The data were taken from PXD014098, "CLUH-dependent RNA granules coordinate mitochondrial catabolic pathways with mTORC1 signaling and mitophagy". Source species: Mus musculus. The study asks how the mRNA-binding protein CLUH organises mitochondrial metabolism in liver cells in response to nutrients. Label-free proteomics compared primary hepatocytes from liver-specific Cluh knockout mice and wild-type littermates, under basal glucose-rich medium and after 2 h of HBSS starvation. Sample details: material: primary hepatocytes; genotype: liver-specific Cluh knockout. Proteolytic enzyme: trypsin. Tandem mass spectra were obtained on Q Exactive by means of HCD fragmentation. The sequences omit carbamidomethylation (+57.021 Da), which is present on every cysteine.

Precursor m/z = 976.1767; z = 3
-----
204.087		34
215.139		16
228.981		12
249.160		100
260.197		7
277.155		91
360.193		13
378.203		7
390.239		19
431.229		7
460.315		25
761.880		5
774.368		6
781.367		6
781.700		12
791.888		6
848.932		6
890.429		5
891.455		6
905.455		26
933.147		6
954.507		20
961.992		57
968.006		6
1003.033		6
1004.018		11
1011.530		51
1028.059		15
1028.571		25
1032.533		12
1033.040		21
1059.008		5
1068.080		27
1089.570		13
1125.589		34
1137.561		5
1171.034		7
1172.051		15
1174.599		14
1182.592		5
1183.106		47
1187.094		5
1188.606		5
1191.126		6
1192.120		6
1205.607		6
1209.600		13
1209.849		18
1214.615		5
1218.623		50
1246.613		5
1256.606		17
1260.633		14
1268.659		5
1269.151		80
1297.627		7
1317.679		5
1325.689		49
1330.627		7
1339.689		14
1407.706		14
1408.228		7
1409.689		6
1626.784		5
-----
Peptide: IYLTADN(+0.98)LVLNLQDESFTRGSDSLIK - probable
Mods: deamidation on N7 | Error: +3.8 ppm | Cleavages seen: 12 of 25 | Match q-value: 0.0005 | Species: Mus musculus | Residues whose order the peaks leave open: I1-Y2, L10-L12, Q13-D14, E15-D22, S23-L24, I25-K26
Matched peaks: [(215.139, "internal LT"), (249.160, "a2"), (260.197, "y2"), (277.155, "b2"), (360.193, "internal YLT-H2O"), (378.203, "internal YLT"), (390.239, "b3"), (460.315, "y4"), (774.368, "b7-H2O"), (791.888, "y14 2+"), (905.455, "b8"), (961.992, "y17 2+"), (1003.033, "y18-NH3 2+"), (1011.530, "y18 2+"), (1068.080, "y19 2+"), (1125.589, "y20 2+"), (1174.599, "y21-NH3 2+"), (1183.106, "y21 2+"), (1209.600, "y22-H2O 2+"), (1214.615, "b11-NH3"), (1218.623, "y22 2+"), (1260.633, "y23-NH3 2+"), (1269.151, "y23 2+"), (1325.689, "y24 2+"), (1339.689, "y12")]